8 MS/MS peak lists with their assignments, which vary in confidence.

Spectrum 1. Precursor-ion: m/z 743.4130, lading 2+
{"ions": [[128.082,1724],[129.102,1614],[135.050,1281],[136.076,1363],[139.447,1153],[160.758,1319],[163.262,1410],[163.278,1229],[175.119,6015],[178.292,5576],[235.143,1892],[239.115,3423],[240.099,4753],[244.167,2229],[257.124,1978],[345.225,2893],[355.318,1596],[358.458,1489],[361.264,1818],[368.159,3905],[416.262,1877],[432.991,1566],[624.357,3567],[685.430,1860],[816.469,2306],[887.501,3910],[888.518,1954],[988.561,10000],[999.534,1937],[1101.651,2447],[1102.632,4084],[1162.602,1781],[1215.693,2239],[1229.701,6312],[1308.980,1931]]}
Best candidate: QQQLTAMK[Acetyl]VIQR
P(correct): 45%
Close rivals: QQQLTAMK[Acetyl]VLQR (confidence 45%)
The sequence fits with Ile and with Leu.
Fragment assignments for the first candidate: {"y1": 175.119, "b2-H2O": 239.115, "b2-NH3": 240.099, "b2": 257.124, "b3-NH3": 368.159, "y3": 416.262, "y5": 685.430, "y6": 816.469, "y7": 887.501, "y8": 988.561, "y9": 1101.651, "y10": 1229.701}

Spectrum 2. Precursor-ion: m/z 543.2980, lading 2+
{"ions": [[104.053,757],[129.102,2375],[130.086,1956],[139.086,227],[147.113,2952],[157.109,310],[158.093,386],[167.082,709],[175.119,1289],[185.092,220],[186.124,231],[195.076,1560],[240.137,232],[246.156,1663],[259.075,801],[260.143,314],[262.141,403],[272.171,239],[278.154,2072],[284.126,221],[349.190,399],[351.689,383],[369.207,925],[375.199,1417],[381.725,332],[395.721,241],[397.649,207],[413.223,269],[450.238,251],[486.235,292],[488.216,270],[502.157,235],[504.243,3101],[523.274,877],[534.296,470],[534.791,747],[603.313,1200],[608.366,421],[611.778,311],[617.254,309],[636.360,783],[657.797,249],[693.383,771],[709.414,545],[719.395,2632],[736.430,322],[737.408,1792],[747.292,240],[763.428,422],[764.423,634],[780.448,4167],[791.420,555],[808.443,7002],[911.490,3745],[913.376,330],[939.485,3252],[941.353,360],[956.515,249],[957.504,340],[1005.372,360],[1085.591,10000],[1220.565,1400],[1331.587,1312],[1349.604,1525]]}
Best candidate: none found

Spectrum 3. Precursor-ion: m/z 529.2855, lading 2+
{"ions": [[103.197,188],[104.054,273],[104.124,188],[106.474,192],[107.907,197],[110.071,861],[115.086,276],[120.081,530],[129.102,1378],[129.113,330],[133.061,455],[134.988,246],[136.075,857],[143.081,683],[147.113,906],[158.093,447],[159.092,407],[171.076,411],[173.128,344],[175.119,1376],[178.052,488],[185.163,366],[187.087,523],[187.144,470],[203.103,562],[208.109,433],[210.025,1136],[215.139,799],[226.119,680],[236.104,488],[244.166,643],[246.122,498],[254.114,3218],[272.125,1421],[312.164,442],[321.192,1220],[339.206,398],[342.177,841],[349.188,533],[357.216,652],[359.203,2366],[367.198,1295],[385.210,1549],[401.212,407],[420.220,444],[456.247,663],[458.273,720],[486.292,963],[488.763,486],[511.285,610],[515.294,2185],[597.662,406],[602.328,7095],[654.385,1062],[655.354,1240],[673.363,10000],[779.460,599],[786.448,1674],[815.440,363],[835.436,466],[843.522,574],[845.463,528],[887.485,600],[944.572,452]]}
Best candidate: T[Dehydrated]STLASGVPSR
P(correct): 45%
Close rivals: TS[Dehydrated]TLASGVPSR (confidence 40%)
The peaks do not settle the modification site.
Fragment assignments for the first candidate: {"imm. R": 129.113, "a2": 143.081, "y1-NH3": 158.093, "b2": 171.076, "y1": 175.119, "TL-CO internal": 187.144, "TL internal": 215.139, "b3-H2O": 254.114, "b3": 272.125, "y3-NH3": 342.177, "a4": 357.216, "y3": 359.203, "b4-H2O": 367.198, "b4": 385.210, "b5": 456.247, "y4": 458.273, "y5": 515.294, "y6": 602.328, "y7-H2O": 655.354, "y7": 673.363, "y8": 786.448}

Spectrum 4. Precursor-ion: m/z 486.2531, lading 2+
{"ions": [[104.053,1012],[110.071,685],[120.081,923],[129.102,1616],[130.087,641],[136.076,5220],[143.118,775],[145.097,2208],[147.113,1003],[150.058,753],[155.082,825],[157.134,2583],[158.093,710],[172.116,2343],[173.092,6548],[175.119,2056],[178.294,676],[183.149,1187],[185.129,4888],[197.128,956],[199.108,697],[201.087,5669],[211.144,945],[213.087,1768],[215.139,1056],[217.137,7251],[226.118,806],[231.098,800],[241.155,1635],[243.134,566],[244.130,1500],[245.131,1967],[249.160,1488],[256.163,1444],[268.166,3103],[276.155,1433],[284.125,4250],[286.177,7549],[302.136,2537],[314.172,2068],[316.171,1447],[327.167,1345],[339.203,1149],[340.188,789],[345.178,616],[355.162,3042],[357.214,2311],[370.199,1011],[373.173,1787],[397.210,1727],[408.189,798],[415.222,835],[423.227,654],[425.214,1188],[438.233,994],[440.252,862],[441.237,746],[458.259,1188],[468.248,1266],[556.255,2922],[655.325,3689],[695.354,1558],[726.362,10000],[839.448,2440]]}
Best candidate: MLAVMYSR as its M+1 isotope
P(correct): 90%
Fragment assignments: {"imm. M": 104.053, "imm. Y": 136.076, "y1-NH3": 158.093, "y1": 175.119, "a2": 217.137, "b2": 245.131, "b3": 316.171, "y3-NH3": 408.189, "y3": 425.214, "y4": 556.255, "y5": 655.325, "y6": 726.362, "y7": 839.448}

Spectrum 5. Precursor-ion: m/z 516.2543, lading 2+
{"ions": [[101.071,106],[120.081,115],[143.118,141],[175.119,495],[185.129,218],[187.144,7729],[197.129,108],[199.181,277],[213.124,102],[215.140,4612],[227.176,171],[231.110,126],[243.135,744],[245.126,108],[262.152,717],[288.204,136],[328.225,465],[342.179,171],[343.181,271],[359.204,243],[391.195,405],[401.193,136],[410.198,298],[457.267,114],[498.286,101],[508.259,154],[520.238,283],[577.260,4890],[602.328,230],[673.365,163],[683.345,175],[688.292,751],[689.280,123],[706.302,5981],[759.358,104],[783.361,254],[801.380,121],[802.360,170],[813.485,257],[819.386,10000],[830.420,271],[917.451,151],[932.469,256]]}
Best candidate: no confident match

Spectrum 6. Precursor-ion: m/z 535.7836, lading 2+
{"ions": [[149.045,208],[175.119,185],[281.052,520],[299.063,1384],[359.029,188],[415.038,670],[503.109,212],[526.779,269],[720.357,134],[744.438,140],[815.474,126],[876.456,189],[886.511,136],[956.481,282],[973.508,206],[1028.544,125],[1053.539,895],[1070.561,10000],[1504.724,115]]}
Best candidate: PPREELSSR
P(correct): 90%
Fragment assignments: {"y1": 175.119, "precursor-H2O++": 526.779, "y6": 720.357, "y7": 876.456, "y8-NH3": 956.481, "y8": 973.508, "precursor": 1070.561}

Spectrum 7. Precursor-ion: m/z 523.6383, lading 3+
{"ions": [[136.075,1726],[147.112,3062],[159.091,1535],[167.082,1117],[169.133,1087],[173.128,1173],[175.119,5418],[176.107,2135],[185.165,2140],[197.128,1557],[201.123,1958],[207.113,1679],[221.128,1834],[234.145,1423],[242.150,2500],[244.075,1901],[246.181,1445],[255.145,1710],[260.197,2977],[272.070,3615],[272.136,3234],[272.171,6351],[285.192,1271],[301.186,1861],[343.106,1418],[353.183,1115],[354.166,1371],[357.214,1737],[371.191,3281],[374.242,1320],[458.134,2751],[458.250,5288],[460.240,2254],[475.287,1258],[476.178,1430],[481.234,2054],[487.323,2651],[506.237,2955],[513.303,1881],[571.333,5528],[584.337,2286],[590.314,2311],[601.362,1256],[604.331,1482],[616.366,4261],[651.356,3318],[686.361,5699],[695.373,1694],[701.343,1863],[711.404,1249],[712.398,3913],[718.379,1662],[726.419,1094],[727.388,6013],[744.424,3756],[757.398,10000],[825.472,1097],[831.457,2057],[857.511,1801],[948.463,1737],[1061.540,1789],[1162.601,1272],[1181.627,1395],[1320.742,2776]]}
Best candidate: KK[Formyl]VEAQLQELQVK
P(correct): 55%
Close rivals: K[Formyl]KVEAQLQELQVK (confidence 35%)
The peaks do not settle the modification site.
Fragment assignments for the first candidate: {"y1": 147.112, "y2": 246.181, "b2": 285.192, "LQE-H2O internal": 353.183, "y3-NH3": 357.214, "LQE internal": 371.191, "y3": 374.242, "y4": 487.323, "b4": 513.303, "b5": 584.337, "y5": 616.366, "b6-NH3": 695.373, "b6": 712.398, "y6-H2O": 726.419, "y6": 744.424, "y7": 857.511}

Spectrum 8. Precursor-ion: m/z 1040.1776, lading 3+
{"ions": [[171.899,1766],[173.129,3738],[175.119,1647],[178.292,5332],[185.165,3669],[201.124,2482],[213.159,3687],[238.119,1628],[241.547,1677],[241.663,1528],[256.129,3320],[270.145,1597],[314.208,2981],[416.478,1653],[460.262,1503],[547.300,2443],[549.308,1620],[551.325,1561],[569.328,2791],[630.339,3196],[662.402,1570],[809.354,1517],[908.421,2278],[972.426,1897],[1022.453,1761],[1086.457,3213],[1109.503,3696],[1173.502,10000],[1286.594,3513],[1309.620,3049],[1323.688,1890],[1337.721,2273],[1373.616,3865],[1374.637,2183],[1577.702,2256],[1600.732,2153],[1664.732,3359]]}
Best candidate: LVTPTPGLTLTC[Carbamidomethyl]TVSGFSLSSYD[Carbamidomethyl]M[Oxidation]GWVR
P(correct): 35%
Fragment assignments: {"VT-CO internal": 173.129, "y1": 175.119, "a2": 185.165, "VT internal": 201.124, "b2": 213.159, "TPG-H2O internal": 238.119, "TPG internal": 256.129, "b3": 314.208, "y3": 460.262, "y8": 1086.457, "y9-CH4SO": 1109.503, "y9": 1173.502, "y10": 1286.594, "y11-CH4SO": 1309.620, "b13-H2O": 1337.721, "y11": 1373.616, "y13": 1577.702, "y14-CH4SO": 1600.732, "y14": 1664.732}

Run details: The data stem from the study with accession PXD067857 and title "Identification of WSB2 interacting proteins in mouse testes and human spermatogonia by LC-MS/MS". Species in the dataset: Homo sapiens and Mus musculus. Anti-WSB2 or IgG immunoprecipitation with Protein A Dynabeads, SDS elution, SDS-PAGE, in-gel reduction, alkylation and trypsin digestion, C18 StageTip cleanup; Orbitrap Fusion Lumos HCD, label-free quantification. enzyme=trypsin. What were the spectra measured on? Orbitrap Fusion Lumos. Fragments with a clear isotope pattern were recalculated as singly charged ions.